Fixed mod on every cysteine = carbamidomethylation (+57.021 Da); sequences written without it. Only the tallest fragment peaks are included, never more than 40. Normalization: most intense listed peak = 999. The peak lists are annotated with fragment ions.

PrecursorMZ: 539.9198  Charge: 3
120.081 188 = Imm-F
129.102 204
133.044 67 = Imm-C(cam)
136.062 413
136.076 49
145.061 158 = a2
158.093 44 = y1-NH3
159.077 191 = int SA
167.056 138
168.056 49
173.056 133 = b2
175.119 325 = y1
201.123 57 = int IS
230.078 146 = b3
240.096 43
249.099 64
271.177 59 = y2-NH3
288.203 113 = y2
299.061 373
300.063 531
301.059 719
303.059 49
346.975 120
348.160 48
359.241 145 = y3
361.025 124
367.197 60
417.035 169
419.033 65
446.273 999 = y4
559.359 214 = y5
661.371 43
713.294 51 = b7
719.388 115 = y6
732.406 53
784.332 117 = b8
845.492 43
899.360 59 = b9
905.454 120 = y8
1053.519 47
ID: DGGAQHFADCISAIR
Reliability: firm
Elemental formula: C67H104N22O23S
Calculated mass: 1616.7365 Da
Precursor error: +0.6 ppm
Share of listed intensity explained: 49%
Bonds covered: 10 of 14
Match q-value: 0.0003
Protein: Lipoyl synthase (lipA, A6T689)
Location: 143-157
Protein's organism: Klebsiella pneumoniae
Measured neutral mass: 1616.738 Da

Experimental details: The sample is from Klebsiella pneumoniae. Sample conditions: extract: phosphopeptide enrichment. Proteolysis: trypsin. The mass spectrometer used for acquisition was TripleTOF 5600.